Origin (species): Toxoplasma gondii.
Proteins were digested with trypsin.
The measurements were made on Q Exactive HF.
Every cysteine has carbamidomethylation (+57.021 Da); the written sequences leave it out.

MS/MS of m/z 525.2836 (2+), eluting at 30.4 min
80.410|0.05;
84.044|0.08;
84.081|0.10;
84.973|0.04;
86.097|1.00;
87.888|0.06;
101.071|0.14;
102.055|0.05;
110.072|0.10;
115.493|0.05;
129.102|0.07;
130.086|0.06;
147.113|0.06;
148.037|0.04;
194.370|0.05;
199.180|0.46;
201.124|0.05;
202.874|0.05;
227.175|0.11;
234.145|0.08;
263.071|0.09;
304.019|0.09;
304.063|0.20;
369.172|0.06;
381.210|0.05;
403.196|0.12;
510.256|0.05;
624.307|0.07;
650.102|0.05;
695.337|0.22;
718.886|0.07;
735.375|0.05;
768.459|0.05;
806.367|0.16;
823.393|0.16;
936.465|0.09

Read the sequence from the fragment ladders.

With m/z 525.2836 and charge 2+, the precursor has a neutral mass of 1048.553 Da.

The y series is read from the C-terminus and starts from water plus a proton (19.018):
y1 147.113: +128.095 = K
y2 234.145: +87.032 = S
y3 381.210: +147.065 = F
y4 510.256: +129.046 = E
y5 624.307: +114.051 = N
y6 695.337: +71.030 = A
y7 823.393: +128.056 = Q
End of the y ladder to MH+: 226.17 = a mass that would fit L/I + L/I

So far the sequence reads [226.17]QANEFSK, with masses in place of the unread parts.

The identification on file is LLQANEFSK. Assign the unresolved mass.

- LL: calculated 226.168, observed 226.17
Peptide mass: 1048.555 Da (calculated).

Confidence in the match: confident
Peak assignments:
  147.113 y1
  234.145 y2
  381.210 y3
  510.256 y4
  624.307 y5
  695.337 y6
  823.393 y7
  227.175 b2
  129.102 y1-H2O
  130.086 y1-NH3
  806.367 y7-NH3
  403.196 y7-H2O^2+
  199.180 a2
  84.044 imm. E-H2O
  84.081 imm. K-NH3
  86.097 imm. L/I
  101.071 imm. Q
  102.055 imm. E